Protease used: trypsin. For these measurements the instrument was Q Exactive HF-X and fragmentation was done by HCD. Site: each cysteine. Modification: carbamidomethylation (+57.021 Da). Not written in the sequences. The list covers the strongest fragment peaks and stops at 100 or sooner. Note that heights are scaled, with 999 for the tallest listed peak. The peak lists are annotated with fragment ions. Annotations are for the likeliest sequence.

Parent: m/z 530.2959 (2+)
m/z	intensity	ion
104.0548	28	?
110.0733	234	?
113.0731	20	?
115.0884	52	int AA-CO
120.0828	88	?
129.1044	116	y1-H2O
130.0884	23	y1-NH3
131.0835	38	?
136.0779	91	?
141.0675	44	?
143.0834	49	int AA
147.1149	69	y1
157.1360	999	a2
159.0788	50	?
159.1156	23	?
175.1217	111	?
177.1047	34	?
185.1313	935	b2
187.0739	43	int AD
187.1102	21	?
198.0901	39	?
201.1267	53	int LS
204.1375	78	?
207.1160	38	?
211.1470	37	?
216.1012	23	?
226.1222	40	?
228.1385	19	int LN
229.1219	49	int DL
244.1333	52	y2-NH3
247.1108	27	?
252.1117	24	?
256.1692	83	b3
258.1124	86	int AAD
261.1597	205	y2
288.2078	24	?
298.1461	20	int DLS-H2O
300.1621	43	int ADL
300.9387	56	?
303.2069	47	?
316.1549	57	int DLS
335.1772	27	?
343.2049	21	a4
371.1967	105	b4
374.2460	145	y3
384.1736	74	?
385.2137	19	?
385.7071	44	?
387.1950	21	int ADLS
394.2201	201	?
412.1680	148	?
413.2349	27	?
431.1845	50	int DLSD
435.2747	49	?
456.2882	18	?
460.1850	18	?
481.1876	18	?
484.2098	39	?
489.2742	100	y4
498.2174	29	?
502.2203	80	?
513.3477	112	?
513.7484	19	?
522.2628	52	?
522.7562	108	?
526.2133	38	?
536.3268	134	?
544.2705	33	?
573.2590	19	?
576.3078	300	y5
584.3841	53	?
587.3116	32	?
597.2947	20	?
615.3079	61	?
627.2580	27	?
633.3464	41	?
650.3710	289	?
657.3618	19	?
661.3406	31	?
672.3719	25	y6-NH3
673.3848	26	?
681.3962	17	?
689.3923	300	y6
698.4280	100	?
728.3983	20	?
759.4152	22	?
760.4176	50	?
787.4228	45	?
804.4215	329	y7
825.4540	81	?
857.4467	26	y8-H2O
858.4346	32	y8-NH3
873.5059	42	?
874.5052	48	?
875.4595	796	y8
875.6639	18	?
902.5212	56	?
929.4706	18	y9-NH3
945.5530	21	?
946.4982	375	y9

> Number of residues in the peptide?
Residues: 10.

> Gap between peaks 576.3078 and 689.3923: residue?
The residue mass of leucine or isoleucine (L/I) is 113.0841, which matches the gap of 113.0845.

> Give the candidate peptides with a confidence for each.
LAADLSDLNK
Reliability: 99%
Could also be: -
Probable co-eluting peptide: ASGFNAPIVGK/2 at m/z 530.80, with 159.0788 is b2 | 204.1375 is y2 | 216.1012 is b3 | 303.2069 is y3 | 513.3477 is y5 | 584.3841 is y6 | 698.4280 is y7 | 902.5212 is y9